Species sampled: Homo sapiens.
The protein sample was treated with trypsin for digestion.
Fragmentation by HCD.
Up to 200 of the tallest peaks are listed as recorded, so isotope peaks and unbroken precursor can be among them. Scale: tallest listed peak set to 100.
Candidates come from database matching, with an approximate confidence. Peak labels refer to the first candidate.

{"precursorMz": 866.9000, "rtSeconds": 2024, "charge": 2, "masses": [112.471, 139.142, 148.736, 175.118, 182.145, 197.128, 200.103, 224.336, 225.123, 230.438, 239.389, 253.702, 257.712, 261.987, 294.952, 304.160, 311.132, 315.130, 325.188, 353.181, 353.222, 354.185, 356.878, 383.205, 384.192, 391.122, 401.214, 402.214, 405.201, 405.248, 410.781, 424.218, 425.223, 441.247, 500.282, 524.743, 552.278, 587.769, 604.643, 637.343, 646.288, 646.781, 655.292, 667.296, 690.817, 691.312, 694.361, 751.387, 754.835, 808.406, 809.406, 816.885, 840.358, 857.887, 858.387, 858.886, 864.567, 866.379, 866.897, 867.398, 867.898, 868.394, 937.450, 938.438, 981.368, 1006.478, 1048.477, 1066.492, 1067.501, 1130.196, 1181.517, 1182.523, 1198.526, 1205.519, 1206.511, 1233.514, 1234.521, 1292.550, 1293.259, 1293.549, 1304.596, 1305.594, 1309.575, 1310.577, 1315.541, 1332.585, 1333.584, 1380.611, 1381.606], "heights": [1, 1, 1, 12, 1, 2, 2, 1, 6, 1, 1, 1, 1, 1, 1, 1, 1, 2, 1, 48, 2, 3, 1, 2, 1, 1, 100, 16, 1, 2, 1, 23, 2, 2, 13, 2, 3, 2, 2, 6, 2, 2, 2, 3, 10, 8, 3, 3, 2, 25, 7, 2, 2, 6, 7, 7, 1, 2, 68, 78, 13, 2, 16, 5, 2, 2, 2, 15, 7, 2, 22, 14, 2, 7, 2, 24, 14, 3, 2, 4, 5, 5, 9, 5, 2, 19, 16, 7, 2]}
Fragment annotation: 175.118 = y1 | 304.160 = y2 | 401.214 = y3 | 500.282 = y4 | 637.343 = y5 | 694.361 = y6 | 751.387 = y7 | 808.406 = y8 | 937.450 = y9 | 1066.492 = y10 | 1181.517 = y11 | 1309.575 = y12 | 655.292 = y12^2 | 1380.611 = y13 | 690.817 = y13^2 | 754.835 = y14^2 | 225.123 = b2 | 353.181 = b3 | 424.218 = b4 | 552.278 = b5 | 667.296 = b6 | 1233.514 = b12 | 1332.585 = b13 | 383.205 = y3-H2O | 384.192 = y3-NH3 | 1048.477 = y10-H2O | 524.743 = y10-H2O^2 | 1292.550 = y12-NH3 | 646.288 = y12-H2O^2 | 646.781 = y12-NH3^2 | 1315.541 = b13-NH3 | 197.128 = a2 | 325.188 = a3 | 1205.519 = a12 | 857.887 = parent-H2O^2 | 866.897 = parent^2 | 200.103 = internal QA | 315.130 = internal AQD | 441.247 = internal LQAQ | 354.185 = b3 isotope | 402.214 = y3 isotope | 425.223 = b4 isotope | 809.406 = y8 isotope | 858.387 = parent-H2O^2 isotope | 858.886 = parent-H2O^2 2nd isotope | 867.398 = parent^2 isotope | 867.898 = parent^2 2nd isotope | 868.394 = parent^2 3rd isotope | 1067.501 = y10 isotope | 1182.523 = y11 isotope | 1234.521 = b12 isotope | 1293.549 = y12-NH3 isotope | 1310.577 = y12 isotope | 1333.584 = b13 isotope | 1381.606 = y13 isotope
Likeliest peptide: [-17.0265]-QLQAQDEEGGGHVPER (confident)
Calculated monoisotopic mass: 1731.7812 Da | Precursor error: +2.4 ppm | Explained intensity: 91% | Source protein: Lymphocyte-specific protein 1 (LSP1, P33241) | Residues: 43-58 | Protein's organism: Homo sapiens